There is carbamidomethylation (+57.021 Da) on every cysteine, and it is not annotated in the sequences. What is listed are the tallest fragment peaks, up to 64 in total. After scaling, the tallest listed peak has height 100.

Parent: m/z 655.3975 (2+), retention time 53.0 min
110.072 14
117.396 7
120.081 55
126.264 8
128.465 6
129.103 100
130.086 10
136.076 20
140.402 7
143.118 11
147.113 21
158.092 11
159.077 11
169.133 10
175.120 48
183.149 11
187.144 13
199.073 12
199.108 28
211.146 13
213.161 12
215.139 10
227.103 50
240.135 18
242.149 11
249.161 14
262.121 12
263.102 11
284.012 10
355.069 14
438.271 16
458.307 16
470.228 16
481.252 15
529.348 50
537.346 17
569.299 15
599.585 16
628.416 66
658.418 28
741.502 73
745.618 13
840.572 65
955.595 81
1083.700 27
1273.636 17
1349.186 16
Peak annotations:
| m/z | ion |
|---|---|
| 175.12 | y1 |
| 458.31 | y4 |
| 529.35 | y5 |
| 628.42 | y6 |
| 741.50 | y7 |
| 840.57 | y8 |
| 955.60 | y9 |
| 1083.70 | y10 |
| 227.10 | b2 |
| 470.23 | b4 |
| 569.30 | b5 |
| 158.09 | y1-NH3 |
| 199.11 | a2 |
| 213.16 | int. VL |
| 242.15 | int. AIG |
Matches:
#1 PEKDVLVAIGLR	confident
Molecular formula: C59H104N16O17
Calculated mass: 1308.7765 Da
Backbone bonds with an ion: 8 of 11
Source protein: Hyaluronan and proteoglycan link protein 3 (HAPLN3, Q96S86)
Precursor neutral mass: 1308.780 Da
Residues the ladder does not order: P1-E2, I9-L11

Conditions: In terms of species, the sample is from Homo sapiens. The peptide ions were fragmented by HCD.